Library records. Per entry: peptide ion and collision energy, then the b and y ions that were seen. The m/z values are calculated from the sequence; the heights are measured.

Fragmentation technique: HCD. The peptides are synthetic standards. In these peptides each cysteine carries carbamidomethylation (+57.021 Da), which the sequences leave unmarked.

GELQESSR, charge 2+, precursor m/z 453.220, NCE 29
#1 175.119, 113 (y1)
#2 187.071, 503 (b2)
#3 262.151, 77 (y2)
#4 300.155, 100 (b3)
#5 303.646, 60 (y5++)
#6 349.183, 367 (y3)
#7 360.188, 128 (y6++)
#8 478.226, 986 (y4)
#9 606.284, 999 (y5)
#10 719.368, 706 (y6)

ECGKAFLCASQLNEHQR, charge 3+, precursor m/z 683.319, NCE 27
#1 175.119, 26 (y1)
#2 220.622, 10 (y3++)
#3 290.081, 27 (b2)
#4 303.178, 35 (y2)
#5 342.165, 15 (y5++)
#6 347.102, 3 (b3)
#7 398.707, 22 (y6++)
#8 440.236, 36 (y3)
#9 462.736, 6 (y7++)
#10 475.197, 3 (b4)
#11 483.712, 12 (b8++)
#12 506.252, 37 (y8++)
#13 519.231, 17 (b9++)
#14 541.771, 15 (y9++)
#15 546.234, 8 (b5)
#16 562.747, 7 (b10++)
#17 569.279, 28 (y4)
#18 621.786, 32 (y10++)
#19 626.776, 8 (b11++)
#20 678.328, 37 (y11++)
#21 683.318, 999 (b12++)
#22 683.322, 999 (y5)
#23 693.302, 14 (b6)
#24 740.340, 4 (b13++)
#25 751.862, 41 (y12++)
#26 787.381, 78 (y13++)
#27 796.406, 94 (y6)
#28 806.387, 21 (b7)
#29 851.428, 8 (y14++)
#30 873.390, 11 (b15++)
#31 879.939, 104 (y15++)
#32 924.465, 48 (y7)
#33 937.420, 10 (b16++)
#34 959.954, 8 (y16++)
#35 966.417, 10 (b8)
#36 1011.497, 56 (y8)
#37 1037.454, 12 (b9)
#38 1082.534, 29 (y9)
#39 1124.486, 9 (b10)
#40 1242.564, 12 (y10)
#41 1252.545, 10 (b11)
#42 1355.648, 4 (y11)

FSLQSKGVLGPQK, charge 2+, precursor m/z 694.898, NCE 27
#1 147.113, 229 (y1)
#2 235.108, 280 (b2)
#3 275.171, 43 (y2)
#4 348.192, 80 (b3)
#5 372.224, 276 (y3)
#6 429.246, 830 (y4)
#7 457.277, 28 (y9++)
#8 476.250, 253 (b4)
#9 521.306, 270 (y10++)
#10 542.330, 447 (y5)
#11 557.816, 21 (b11++)
#12 563.282, 128 (b5)
#13 577.848, 999 (y11++)
#14 621.364, 599 (y12++)
#15 641.398, 84 (y6)
#16 691.377, 119 (b6)
#17 698.420, 815 (y7)
#18 748.399, 87 (b7)
#19 826.515, 318 (y8)
#20 847.467, 282 (b8)
#21 913.547, 893 (y9)
#22 960.551, 381 (b9)
#23 1017.573, 204 (b10)
#24 1041.605, 358 (y10)
#25 1114.625, 28 (b11)
#26 1154.689, 124 (y11)
#27 1241.721, 24 (y12)
#28 1242.684, 135 (b12)

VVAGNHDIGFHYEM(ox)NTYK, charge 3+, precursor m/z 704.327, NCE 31
#1 147.113, 345 (y1)
#2 199.144, 999 (b2)
#3 270.181, 105 (b3)
#4 310.176, 301 (y2)
#5 327.203, 20 (b4)
#6 411.224, 123 (y3)
#7 441.246, 22 (b5)
#8 482.708, 10 (y7++)
#9 525.267, 127 (y4)
#10 551.237, 244 (y8++)
#11 574.286, 151 (b11++)
#12 624.771, 33 (y9++)
#13 653.282, 80 (y10++)
#14 655.817, 57 (b12++)
#15 672.302, 171 (y5)
#16 693.331, 185 (b7)
#17 709.824, 177 (y11++)
#18 720.339, 109 (b13++)
#19 767.338, 167 (y12++)
#20 801.345, 258 (y6)
#21 806.416, 59 (b8)
#22 835.867, 232 (y13++)
#23 850.878, 94 (b15++)
#24 863.437, 102 (b9)
#25 892.888, 153 (y14++)
#26 901.402, 173 (b16++)
#27 921.399, 269 (y15++)
#28 956.918, 872 (y16++)
#29 964.408, 361 (y7)
#30 1006.452, 92 (y17++)
#31 1010.505, 200 (b10)
#32 1101.467, 140 (y8)
#33 1147.564, 34 (b11)
#34 1248.535, 30 (y9)
#35 1305.557, 158 (y10)
#36 1310.628, 11 (b12)
#37 1418.641, 72 (y11)
#38 1533.668, 42 (y12)